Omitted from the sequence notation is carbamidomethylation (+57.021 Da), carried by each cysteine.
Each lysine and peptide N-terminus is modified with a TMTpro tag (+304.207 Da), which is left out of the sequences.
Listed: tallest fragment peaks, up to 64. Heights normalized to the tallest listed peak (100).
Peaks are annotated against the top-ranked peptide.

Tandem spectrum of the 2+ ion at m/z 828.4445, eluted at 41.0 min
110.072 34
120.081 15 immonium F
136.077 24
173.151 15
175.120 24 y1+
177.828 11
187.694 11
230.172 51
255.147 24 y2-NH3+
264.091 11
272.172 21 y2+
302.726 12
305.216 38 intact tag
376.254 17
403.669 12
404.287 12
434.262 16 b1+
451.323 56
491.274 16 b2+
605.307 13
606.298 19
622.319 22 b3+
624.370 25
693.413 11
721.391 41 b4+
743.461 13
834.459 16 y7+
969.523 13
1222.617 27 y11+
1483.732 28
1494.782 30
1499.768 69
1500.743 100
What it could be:
1. EGMVTFSNTLPR	99%
Modified residues: only the fixed ones
Calculated monoisotopic mass: 1654.8673 Da
Mass error: +4.3 ppm
Bonds covered: 7 of 11
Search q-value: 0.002
Order not fixed by the main ion series: F6-L10

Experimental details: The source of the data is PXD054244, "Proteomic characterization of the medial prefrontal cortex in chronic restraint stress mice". organism=Mus musculus. Experimental condition: material: medial prefrontal cortex. Proteins were proteolysed with trypsin. Recorded on Orbitrap Fusion Lumos.